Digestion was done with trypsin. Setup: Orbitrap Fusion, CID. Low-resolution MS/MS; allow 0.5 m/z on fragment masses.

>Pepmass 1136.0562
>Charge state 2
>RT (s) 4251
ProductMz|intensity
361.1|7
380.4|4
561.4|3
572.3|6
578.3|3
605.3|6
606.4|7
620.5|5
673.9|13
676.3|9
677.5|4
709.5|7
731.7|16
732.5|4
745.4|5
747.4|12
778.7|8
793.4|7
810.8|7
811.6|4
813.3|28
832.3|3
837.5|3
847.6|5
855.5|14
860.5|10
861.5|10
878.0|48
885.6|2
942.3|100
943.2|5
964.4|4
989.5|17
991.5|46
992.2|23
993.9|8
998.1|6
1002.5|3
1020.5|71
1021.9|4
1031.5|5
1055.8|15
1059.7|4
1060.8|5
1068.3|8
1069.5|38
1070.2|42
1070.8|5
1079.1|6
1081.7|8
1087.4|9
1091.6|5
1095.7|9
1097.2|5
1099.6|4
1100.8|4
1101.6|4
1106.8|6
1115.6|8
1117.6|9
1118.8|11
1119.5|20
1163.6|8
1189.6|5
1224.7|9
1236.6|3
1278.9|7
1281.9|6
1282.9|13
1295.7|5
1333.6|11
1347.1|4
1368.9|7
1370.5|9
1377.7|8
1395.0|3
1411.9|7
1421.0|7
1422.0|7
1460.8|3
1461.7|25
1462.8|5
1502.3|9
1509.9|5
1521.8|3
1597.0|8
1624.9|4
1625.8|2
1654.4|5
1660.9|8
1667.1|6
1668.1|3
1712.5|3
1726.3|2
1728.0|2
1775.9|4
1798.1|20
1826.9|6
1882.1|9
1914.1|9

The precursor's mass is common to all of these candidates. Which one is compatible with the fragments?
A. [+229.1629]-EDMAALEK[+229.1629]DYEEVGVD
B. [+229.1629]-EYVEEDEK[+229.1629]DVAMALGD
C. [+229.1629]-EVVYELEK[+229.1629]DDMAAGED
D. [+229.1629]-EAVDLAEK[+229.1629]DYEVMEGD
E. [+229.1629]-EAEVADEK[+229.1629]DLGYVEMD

A: [+229.1629]-EDMAALEK[+229.1629]DYEEVGVD.

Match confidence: 0.99
What each peak is: 605.3 b(3), 673.9 b(8)^2, 676.3 b(4), 677.5 b(4) iso1, 731.7 b(9)^2, 747.4 b(5), 813.3 b(10)^2, 860.5 b(6), 942.3 b(12)^2, 989.5 b(7), 991.5 b(13)^2, 1069.5 b(15)^2, 1282.9 y(9), 1411.9 y(10), 1461.7 b(9), 1462.8 b(9) iso1, 1624.9 b(10), 1625.8 b(10) iso1, 1667.1 y(13), 1668.1 y(13) iso1, 1798.1 y(14)